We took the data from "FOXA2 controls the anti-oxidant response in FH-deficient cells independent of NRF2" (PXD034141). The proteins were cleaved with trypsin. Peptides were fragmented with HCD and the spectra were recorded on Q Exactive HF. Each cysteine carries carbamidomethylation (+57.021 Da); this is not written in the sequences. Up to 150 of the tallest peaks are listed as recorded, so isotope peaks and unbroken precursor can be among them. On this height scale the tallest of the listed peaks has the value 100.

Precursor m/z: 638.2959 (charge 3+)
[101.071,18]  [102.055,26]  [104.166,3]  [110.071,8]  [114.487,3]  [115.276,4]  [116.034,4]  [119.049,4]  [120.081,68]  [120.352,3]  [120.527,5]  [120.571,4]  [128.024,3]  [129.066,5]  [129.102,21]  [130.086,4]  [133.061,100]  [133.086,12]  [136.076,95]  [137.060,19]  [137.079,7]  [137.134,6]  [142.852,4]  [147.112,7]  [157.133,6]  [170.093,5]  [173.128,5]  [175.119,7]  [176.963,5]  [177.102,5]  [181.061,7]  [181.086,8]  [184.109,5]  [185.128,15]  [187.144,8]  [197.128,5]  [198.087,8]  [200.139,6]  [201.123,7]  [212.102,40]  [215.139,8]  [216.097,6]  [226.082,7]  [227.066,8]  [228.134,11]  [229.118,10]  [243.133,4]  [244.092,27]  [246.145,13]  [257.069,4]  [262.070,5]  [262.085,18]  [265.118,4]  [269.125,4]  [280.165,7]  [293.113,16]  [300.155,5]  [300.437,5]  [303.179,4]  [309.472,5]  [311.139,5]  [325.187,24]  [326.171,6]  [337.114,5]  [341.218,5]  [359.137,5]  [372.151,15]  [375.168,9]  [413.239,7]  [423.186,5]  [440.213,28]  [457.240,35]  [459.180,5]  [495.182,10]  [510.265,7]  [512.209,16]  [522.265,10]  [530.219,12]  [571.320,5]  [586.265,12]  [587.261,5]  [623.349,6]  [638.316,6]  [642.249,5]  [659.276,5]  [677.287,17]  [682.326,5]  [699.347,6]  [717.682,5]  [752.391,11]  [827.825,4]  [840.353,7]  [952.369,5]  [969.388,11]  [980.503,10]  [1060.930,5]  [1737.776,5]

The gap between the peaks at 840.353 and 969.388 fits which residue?
Here the gap is 129.035, a match for glutamate (E) with its residue mass of 129.043.

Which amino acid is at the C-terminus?
Asparagine, symbol N.

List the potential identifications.
DQQSAFYEILNM[+15.9949]PNLN
Confidence: 0.99
Next best: -

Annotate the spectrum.
| m/z | ion |
|---|---|
| 133.061 | y1+ |
| 136.076 | imm(Y) |
| 120.081 | imm(F) |
| 212.102 | internal PN |
| 457.240 | y4+ |
| 440.213 | y4-NH3+ |
| 244.092 | b2+ |
| 102.055 | imm(E) |
| 325.187 | internal PNL |
| 101.071 | imm(Q) |
| 262.085 | internal NM[+15.9949] |
| 677.287 | b6+ |
| 293.113 | internal YE |
| 512.209 | b5-H2O+ |
| 372.151 | b3+ |
| 246.145 | y2+ |
| 530.219 | b5+ |
| 228.134 | y2-H2O+ |
| 969.388 | b8+ |
| 229.118 | y2-NH3+ |
| 375.168 | internal LNM[+15.9949] |
| 215.139 | internal EI-CO |
| 227.066 | b2-NH3+ |
| 226.082 | b2-H2O+ |
| 840.353 | b7+ |
| 137.079 | imm(Y) 13C |
| 216.097 | a2+ |
| 311.139 | internal FY |
| 184.109 | internal PN-CO |
| 341.218 | internal ILN |
| 359.137 | internal NM[+15.9949]P |
| 952.369 | b8-NH3+ |
| 659.276 | b6-H2O+ |
| 459.180 | b4+ |
| 116.034 | y1-NH3+ |
| 243.133 | internal EI |
| 265.118 | internal YE-CO |